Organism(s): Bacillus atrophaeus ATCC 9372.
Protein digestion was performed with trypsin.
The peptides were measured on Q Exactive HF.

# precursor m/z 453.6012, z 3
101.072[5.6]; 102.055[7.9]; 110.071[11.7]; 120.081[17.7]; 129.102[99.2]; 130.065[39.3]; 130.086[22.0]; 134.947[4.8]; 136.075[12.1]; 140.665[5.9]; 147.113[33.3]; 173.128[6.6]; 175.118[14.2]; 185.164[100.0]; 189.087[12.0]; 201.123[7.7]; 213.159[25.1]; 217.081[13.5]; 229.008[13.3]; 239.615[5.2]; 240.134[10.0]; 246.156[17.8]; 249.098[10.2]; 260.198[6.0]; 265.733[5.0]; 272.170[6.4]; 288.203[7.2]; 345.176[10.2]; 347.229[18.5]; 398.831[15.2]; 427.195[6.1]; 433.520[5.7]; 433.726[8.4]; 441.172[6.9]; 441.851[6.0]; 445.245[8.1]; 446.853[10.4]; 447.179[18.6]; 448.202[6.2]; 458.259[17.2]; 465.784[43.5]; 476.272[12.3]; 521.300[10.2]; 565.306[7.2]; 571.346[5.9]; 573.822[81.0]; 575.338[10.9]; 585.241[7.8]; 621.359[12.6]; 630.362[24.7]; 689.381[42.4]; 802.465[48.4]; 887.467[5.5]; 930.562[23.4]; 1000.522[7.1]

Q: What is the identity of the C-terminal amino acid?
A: Lysine, i.e. K.

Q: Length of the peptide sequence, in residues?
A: Length: 12 residues.

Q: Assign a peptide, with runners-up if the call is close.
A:
1. VLSEKINVESIK, almost certain, 99%

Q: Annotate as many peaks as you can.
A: 102.055 immonium E | 129.102 y1-H2O | 130.086 y1-NH3 | 147.113 y1 | 173.128 internal LS-CO | 185.164 a2 | 189.087 internal SE-CO | 201.123 internal LS | 213.159 b2 | 217.081 internal SE | 260.198 y2 | 345.176 internal SEK | 347.229 y3 | 458.259 y4-H2O | 465.784 y8 2+ | 476.272 y4 | 521.300 y9-H2O 2+ | 565.306 y10-NH3 2+ | 573.822 y10 2+ | 575.338 y5 | 621.359 y11-H2O 2+ | 630.362 y11 2+ | 689.381 y6 | 802.465 y7 | 930.562 y8

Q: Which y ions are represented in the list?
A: y1, y2, y3, y4, y5, y6, y7, y8, y10 and y11.

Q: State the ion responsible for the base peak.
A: m/z: 185.164 | Ion: a2 | Description: the first 2 residues (VL), charge 1+, minus CO